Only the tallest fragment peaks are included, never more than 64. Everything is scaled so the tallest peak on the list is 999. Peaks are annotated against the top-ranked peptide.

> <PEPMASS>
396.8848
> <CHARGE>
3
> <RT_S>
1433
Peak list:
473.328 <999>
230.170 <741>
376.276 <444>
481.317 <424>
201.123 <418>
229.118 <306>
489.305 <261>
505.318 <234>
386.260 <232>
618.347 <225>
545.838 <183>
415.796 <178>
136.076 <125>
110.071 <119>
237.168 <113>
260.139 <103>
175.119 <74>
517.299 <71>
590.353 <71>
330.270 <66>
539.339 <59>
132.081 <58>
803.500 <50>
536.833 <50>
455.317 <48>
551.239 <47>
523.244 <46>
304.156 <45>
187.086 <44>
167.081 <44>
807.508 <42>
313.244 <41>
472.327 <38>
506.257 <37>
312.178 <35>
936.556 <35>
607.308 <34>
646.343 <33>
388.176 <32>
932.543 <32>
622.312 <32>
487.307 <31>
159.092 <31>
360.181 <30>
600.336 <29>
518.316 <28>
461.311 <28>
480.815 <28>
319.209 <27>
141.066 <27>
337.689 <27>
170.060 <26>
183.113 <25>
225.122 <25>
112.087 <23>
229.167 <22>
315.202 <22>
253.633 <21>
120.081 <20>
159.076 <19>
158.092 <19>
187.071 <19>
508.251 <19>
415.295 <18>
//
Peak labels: 112.087 = imm(R-NH3) | 136.076 = imm(Y) | 230.170 = tag ion | 360.181 = a3 | 376.276 = y1 | 388.176 = b3 | 523.244 = a4 | 539.339 = y2 | 551.239 = b4
First choice: RC(+57.02)AYVYK(+229.16)
Match probability: 75%
Other possibilities: none found
Neutral mass: 1187.633 Da

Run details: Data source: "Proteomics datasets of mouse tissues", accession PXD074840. Species sampled: Mus musculus. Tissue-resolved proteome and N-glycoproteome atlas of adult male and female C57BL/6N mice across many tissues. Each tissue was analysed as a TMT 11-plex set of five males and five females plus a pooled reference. Experimental condition: strain: C57BL/6N; sex: male and female mixed in TMT set. The digesting enzyme was trypsin. Fragmentation was carried out by HCD, with Orbitrap Exploris 240 as the instrument.